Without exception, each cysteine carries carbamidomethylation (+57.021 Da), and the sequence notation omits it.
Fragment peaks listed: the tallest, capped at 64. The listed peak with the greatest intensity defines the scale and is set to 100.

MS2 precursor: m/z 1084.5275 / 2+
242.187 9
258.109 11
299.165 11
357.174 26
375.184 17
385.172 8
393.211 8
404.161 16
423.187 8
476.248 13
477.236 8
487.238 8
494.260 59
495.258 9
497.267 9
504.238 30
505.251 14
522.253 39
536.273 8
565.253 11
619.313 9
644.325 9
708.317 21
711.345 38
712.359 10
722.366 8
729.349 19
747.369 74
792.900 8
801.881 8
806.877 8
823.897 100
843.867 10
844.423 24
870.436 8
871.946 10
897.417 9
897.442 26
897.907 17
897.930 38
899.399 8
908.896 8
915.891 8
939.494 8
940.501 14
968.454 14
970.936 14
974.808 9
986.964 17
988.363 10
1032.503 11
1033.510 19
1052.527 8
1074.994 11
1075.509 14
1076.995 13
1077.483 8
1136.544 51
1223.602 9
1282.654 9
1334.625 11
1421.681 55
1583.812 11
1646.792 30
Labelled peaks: 708.317 (y6); 968.454 (y8); 1136.544 (y10); 1223.602 (y11); 1421.681 (y13); 711.345 (y13++); 1646.792 (y15); 823.897 (y15++); 897.442 (y16++); 375.184 (b4); 522.253 (b5); 619.313 (b6); 747.369 (b7); 844.423 (b8); 1032.503 (b10); 258.109 (b3-H2O); 357.174 (b4-H2O); 504.238 (b5-H2O); 729.349 (b7-H2O); 494.260 (a5); 1052.527 (precursor-CH4SO++); 1075.509 (precursor-H2O++); 476.248 (internal FLNT)
Sequence: TSSVFPQPTSPAFLNTGNM[Oxidation]R
How sure: 90%
PTMs: oxidation on M19
Monoisotopic mass: 2167.0368 Da
Precursor mass error: +1.7 ppm
Explained intensity: 61%
Protein match: Tyrosine-protein kinase Fgr (Fgr, P14234)
Species: Mus musculus
Observed mass: 2167.040 Da
Order taken from the database: T1-V4, P11-A12, F13-L14, N15-R20

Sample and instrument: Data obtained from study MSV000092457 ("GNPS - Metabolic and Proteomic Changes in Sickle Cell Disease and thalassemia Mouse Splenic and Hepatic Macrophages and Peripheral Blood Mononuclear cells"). Organism of origin: Mus musculus. Sample details: material: spleen macrophages; health: beta-thalassemia; genotype: Hbbth3/+ (heterozygous beta1/beta2 globin deletion). Cleaved with trypsin. The mass spectrometer used for acquisition was timsTOF Pro 2.